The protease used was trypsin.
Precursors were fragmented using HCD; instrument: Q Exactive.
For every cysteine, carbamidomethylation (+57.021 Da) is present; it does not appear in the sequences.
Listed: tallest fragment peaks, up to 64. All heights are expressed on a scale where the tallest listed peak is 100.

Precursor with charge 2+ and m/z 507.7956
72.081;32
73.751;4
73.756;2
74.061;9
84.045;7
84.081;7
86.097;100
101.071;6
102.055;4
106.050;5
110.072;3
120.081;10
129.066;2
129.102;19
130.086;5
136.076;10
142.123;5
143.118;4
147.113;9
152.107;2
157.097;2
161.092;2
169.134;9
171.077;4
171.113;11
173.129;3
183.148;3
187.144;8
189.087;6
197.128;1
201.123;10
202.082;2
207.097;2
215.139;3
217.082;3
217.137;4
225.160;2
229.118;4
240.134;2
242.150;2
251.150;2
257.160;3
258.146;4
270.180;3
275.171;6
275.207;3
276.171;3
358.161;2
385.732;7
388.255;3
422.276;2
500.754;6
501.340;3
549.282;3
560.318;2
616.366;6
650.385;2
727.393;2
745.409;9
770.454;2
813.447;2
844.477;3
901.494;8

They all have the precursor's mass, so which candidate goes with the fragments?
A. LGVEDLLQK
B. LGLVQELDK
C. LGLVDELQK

LGVEDLLQK, option A. Per candidate, the matched b and y ions number 10 for A, 4 for B and 6 for C.

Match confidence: 99%
Identified fragments:
* 86.097 = imm(L/I)
* 72.081 = imm(V)
* 129.102 = y1-H2O
* 171.113 = b2
* 201.123 = internal-VE-CO
* 745.409 = y6
* 147.113 = y1
* 901.494 = y8
* 84.081 = imm(K-NH3)
* 84.045 = imm(E-H2O)
* 101.071 = imm(Q)
* 616.366 = y5
* 275.171 = y2
* 130.086 = y1-NH3
* 143.118 = a2
* 102.055 = imm(E)
* 229.118 = internal-VE
* 258.146 = y2-NH3
* 844.477 = y7
* 270.180 = b3
* 501.340 = y4
* 388.255 = y3
* 257.160 = y2-H2O
* 157.097 = internal-GV
* 242.150 = internal-LQ
* 358.161 = internal-EDL
* 727.393 = y6-H2O